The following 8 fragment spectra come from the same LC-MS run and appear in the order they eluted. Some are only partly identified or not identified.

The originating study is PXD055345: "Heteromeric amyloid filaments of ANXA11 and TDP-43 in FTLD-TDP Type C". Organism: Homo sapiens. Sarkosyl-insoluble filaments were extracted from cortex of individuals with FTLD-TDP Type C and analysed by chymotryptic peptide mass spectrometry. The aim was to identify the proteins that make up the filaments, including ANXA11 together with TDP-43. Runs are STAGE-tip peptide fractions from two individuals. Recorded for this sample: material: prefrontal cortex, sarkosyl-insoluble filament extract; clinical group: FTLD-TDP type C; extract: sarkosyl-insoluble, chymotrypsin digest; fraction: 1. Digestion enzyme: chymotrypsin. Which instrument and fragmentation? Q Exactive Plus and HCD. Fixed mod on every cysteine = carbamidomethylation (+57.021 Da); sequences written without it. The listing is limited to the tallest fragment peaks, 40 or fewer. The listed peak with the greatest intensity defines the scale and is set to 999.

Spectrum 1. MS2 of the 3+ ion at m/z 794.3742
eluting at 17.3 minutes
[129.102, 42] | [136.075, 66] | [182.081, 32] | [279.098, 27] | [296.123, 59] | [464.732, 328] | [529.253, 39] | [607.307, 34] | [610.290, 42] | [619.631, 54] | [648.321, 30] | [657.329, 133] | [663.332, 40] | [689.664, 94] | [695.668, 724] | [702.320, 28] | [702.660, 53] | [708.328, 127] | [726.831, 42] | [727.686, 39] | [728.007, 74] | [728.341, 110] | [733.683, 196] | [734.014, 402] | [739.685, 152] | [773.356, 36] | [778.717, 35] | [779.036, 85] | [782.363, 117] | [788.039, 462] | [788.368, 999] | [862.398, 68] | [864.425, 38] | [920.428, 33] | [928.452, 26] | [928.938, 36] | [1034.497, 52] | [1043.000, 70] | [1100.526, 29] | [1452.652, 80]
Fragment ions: {"788.368": "precursor-NH3+++", "788.039": "precursor-H2O+++", "464.732": "b7++", "657.329": "b5", "708.328": "y16+++", "1452.652": "y11", "1043.000": "b16++", "862.398": "y13++", "136.075": "imm(Y)", "296.123": "y2", "1034.497": "b16-NH3++", "726.831": "y11++", "529.253": "b8++", "864.425": "b13++", "928.938": "b14++", "607.307": "b9++", "920.428": "b14-NH3++", "182.081": "y1", "279.098": "y2-NH3", "928.452": "b7"}
Possible peptides:
1. KEQRDRDEREKQEEIDNY as its M+1 isotope (prob. 90%)
Molecular formula: C96H154N32O39
Calculated monoisotopic mass: 2379.1051 Da
Protein: ELKS/Rab6-interacting/CAST family member 1 (ERC1, Q8IUD2)
Position in protein: 633-650

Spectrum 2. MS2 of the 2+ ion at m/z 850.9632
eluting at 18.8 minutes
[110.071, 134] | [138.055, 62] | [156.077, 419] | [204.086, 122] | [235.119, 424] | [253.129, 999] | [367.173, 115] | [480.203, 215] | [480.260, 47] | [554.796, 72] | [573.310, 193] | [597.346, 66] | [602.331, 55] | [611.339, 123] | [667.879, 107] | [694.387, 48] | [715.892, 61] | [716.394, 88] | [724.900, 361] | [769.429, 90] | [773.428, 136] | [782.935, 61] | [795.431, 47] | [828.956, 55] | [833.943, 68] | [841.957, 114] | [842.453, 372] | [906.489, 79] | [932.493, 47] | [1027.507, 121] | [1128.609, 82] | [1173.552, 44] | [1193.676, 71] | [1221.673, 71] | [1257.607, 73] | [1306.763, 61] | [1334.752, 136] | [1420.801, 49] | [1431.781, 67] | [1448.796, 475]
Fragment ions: {"253.129": "y2", "1448.796": "b13", "235.119": "y2-H2O", "156.077": "y1", "842.453": "precursor-NH3++", "724.900": "b13++", "573.310": "b5", "1334.752": "b12", "773.428": "b14++", "110.071": "imm(H)", "611.339": "b11++", "367.173": "y3", "841.957": "precursor-H2O++", "667.879": "b12++", "769.429": "b7", "716.394": "b13-NH3++", "1128.609": "y10", "906.489": "b8", "554.796": "b10++", "1221.673": "b11", "1193.676": "a11", "1431.781": "b13-NH3", "1306.763": "a12", "715.892": "b13-H2O++", "602.331": "b11-H2O++", "1420.801": "a13", "694.387": "y6", "480.260": "y4", "795.431": "y7", "932.493": "y8"}
Possible peptides:
1. SRNSKPVHTTILNPH (prob. 99%)
Molecular formula: C73H121N25O22
Calculated monoisotopic mass: 1699.9118 Da
Protein: Calcium/calmodulin-dependent protein kinase type II subunit alpha (CAMK2A, Q9UQM7)
Position in protein: 404-418

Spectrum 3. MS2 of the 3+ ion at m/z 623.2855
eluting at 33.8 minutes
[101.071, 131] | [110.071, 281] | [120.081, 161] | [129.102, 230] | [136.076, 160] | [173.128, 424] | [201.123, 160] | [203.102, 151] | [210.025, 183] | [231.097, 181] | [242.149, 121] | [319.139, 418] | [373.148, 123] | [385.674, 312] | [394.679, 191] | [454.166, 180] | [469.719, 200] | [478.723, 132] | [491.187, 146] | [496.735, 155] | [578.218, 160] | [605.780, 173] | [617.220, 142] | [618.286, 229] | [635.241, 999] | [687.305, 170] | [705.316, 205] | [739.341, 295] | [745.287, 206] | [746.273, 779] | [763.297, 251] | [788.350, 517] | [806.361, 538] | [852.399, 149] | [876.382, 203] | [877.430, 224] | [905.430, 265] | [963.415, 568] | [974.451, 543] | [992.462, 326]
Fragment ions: {"635.241": "y6", "746.273": "y7-NH3", "963.415": "y9", "974.451": "b10-H2O", "806.361": "b8", "788.350": "b8-H2O", "173.128": "TV-CO internal", "319.139": "y2", "992.462": "b10", "110.071": "imm(H)", "905.430": "b9", "763.297": "y7", "618.286": "b6", "877.430": "a9", "745.287": "y7-H2O", "705.316": "b7", "876.382": "y8", "394.679": "b8-H2O++", "687.305": "b7-H2O", "201.123": "TV internal", "136.076": "imm(Y)", "578.218": "y5", "496.735": "b10++", "491.187": "y4", "101.071": "imm(Q)", "373.148": "y7-H2O++", "242.149": "IQ internal"}
Possible peptides:
1. SRDASTSTVSIQGSGN[+0.9840]HY (prob. 95%)
Molecular formula: C75H118N24O32
Calculated monoisotopic mass: 1866.8344 Da
Protein: Disks large-associated protein 1 (DLGAP1, O14490)
Position in protein: 731-748

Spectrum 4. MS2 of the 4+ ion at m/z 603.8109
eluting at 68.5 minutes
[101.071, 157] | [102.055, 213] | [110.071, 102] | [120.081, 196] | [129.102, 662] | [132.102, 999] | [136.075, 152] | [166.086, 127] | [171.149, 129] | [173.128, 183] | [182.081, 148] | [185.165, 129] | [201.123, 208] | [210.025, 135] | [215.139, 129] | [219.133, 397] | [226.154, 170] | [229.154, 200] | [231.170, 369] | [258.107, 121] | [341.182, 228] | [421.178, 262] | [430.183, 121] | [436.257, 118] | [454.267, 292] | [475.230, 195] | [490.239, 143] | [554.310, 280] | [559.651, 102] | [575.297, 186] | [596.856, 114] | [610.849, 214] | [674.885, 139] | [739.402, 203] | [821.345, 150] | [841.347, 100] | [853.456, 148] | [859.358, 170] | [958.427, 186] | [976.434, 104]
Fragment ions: {"132.102": "y1", "219.133": "y2", "554.310": "b10++", "610.849": "b11++", "102.055": "imm(E)", "201.123": "y2-H2O", "739.402": "b13++", "226.154": "b2", "101.071": "imm(Q)", "821.345": "y7", "853.456": "b15++", "674.885": "b12++"}
Possible peptides:
1. KPPAQKSIQEIQELDKDDESL as its M+1 isotope (prob. 90%)
Molecular formula: C103H171N27O39
Calculated monoisotopic mass: 2410.2227 Da
Protein: Rho GDP-dissociation inhibitor 1 (ARHGDIA, P52565)
Position in protein: 28-48

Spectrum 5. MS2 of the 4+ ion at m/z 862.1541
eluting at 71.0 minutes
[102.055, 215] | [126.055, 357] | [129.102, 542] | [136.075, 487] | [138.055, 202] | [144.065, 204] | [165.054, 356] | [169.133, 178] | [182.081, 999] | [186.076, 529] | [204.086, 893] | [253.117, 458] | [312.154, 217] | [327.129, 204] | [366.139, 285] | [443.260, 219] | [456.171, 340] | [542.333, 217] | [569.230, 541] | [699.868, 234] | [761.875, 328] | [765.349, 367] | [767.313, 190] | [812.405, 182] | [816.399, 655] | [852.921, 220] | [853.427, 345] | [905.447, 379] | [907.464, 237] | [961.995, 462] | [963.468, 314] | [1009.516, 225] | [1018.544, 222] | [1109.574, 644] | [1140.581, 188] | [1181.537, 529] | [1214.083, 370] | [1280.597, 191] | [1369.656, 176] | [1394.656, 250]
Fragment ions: {"182.081": "y1", "136.075": "imm(Y)", "961.995": "b18++", "253.117": "y2", "905.447": "b17++", "1214.083": "b22++", "456.171": "PDNE internal", "699.868": "b13++", "1009.516": "b19-H2O++", "1018.544": "b19++", "312.154": "PVD internal", "102.055": "imm(E)", "327.129": "PDN internal", "1140.581": "b21++", "812.405": "b15++", "1369.656": "b25++"}
Possible peptides:
1. VKKDQLGKN[+0.9840]EEGAPQEGILEDM[+15.9949]PVDPDNEAY (prob. 60%)
2. VKKDQ[+0.9840]LGKNEEGAPQEGILEDM[+15.9949]PVDPDNEAY (prob. 20%)
3. VKKDQLGKNEEGAPQ[+0.9840]EGILEDM[+15.9949]PVDPDNEAY (prob. 5%)
4. another sequence or form (prob. 15%)
The peaks do not settle the modification site.
Protein: Alpha-synuclein (SNCA, P37840)
Position in protein: 95-125

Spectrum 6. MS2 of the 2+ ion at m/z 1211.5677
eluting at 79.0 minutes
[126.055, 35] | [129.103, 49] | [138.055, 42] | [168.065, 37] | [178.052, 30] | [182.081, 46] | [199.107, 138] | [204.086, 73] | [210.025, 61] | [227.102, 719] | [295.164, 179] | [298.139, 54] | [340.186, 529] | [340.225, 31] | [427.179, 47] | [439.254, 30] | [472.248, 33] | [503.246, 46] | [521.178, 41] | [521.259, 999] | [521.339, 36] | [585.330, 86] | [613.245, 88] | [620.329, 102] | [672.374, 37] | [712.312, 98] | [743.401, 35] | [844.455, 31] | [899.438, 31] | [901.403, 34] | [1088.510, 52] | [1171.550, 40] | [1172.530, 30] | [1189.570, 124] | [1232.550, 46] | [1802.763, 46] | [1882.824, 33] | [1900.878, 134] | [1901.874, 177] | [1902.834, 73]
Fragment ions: {"521.259": "y4", "227.102": "PE internal", "340.186": "PEL internal", "295.164": "y2", "1901.874": "b19 iso1", "199.107": "TP internal", "1900.878": "b19", "1189.570": "b12", "620.329": "y5", "613.245": "PEAEGE internal", "585.330": "b6", "298.139": "PEA internal", "1088.510": "b11", "427.179": "PEAE internal", "503.246": "y4-H2O", "1232.550": "y11", "182.081": "y1", "1171.550": "b12-H2O", "672.374": "b7", "743.401": "b8", "901.403": "b18++", "472.248": "b5", "844.455": "b9", "439.254": "VPEL internal", "1172.530": "b12-NH3"}
Possible peptides:
1. GQTGKISATEDTPEAEGEVPELY as its M+1 isotope (prob. 99%)
Molecular formula: C103H161N25O42
Calculated monoisotopic mass: 2420.1231 Da
Protein: KIF-binding protein (KIFBP, Q96EK5)
Position in protein: 281-303

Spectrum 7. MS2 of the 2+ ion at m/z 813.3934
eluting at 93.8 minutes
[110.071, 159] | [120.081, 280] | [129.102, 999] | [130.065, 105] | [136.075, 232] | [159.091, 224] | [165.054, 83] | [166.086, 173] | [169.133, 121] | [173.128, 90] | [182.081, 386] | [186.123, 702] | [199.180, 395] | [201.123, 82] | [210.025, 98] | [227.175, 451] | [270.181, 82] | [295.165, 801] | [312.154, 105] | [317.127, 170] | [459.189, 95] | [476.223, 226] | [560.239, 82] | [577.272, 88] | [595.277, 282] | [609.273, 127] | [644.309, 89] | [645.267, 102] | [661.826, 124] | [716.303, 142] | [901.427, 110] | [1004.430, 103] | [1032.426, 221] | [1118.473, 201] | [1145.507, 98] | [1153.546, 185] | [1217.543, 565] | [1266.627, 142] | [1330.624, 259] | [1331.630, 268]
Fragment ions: {"295.165": "y2", "186.123": "b2", "1217.543": "b11", "182.081": "y1", "1331.630": "b12 iso1", "1330.624": "b12", "136.075": "imm(Y)", "159.091": "imm(W)", "1118.473": "b10", "1153.546": "b11-CH4SO", "317.127": "CGV internal", "1266.627": "b12-CH4SO", "716.303": "PVDM[+15.9949]WA internal", "609.273": "b11++", "901.427": "b8", "312.154": "PVD internal", "645.267": "PVDM[+15.9949]W internal", "459.189": "PVDM[+15.9949] internal", "644.309": "b6", "270.181": "GVI internal"}
Possible peptides:
1. GKPVDM[+15.9949]WACGVILY as its M+1 isotope (prob. 99%)
Molecular formula: C74H113N17O20S2
Calculated monoisotopic mass: 1623.7789 Da
Protein: Calcium/calmodulin-dependent protein kinase type II subunit delta (CAMK2D, Q13557)
Position in protein: 192-205

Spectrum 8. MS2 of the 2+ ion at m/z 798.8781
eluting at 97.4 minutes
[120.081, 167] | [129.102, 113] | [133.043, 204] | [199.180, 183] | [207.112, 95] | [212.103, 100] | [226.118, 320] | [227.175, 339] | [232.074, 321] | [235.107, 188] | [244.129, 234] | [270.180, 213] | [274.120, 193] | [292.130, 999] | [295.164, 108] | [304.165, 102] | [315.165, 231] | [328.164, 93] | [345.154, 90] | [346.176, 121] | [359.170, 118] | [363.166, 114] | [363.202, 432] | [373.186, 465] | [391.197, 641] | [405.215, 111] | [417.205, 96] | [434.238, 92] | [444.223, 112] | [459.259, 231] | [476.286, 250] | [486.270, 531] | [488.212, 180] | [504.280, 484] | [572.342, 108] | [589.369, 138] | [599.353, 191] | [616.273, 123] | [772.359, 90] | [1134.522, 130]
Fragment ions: {"292.130": "y2", "226.118": "b3-H2O", "244.129": "b3", "315.165": "b4", "133.043": "imm(C(cam))", "274.120": "y2-H2O", "488.212": "PNFE internal", "120.081": "imm(F)", "1134.522": "b11", "616.273": "PNFEQ internal", "359.170": "FPN internal", "363.166": "y3", "444.223": "b5-H2O"}
Possible peptides:
1. GSVAFPNFEQGVACL as its M+1 isotope (prob. 90%)
Molecular formula: C71H106N18O22S
Calculated monoisotopic mass: 1594.7450 Da
Protein: Alkyldihydroxyacetonephosphate synthase, peroxisomal (AGPS, O00116)
Position in protein: 391-405